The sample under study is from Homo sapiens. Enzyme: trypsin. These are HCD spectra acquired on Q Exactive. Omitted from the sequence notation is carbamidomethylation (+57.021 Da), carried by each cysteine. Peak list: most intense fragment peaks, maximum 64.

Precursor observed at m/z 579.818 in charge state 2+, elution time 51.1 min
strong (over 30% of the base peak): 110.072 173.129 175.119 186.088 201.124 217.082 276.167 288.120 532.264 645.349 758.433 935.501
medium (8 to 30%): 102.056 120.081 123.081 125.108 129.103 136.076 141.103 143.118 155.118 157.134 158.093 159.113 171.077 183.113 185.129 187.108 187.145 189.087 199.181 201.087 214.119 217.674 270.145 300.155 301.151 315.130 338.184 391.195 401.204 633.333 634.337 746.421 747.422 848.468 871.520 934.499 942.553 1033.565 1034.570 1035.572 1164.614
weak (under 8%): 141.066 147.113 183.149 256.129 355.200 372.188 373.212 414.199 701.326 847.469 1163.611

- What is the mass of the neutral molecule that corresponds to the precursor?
  1157.621 Da, calculated as (m/z − 1.00728) × 2.

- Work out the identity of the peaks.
  175.119 -> y1, 338.184 -> y2, 532.264 -> y4, 645.349 -> y5, 758.433 -> y6, 871.520 -> y7, 942.553 -> y8, 217.082 -> b2, 288.120 -> b3, 401.204 -> b4, 158.093 -> y1-NH3, 189.087 -> a2, 373.212 -> a4, 300.155 -> internal DAI, 110.072 -> immonium H, 136.076 -> immonium Y

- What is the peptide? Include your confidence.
  TDAILLGHYR
Confidence: 99%

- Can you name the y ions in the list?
  y1, y2, y4, y5, y6, y7 and y8.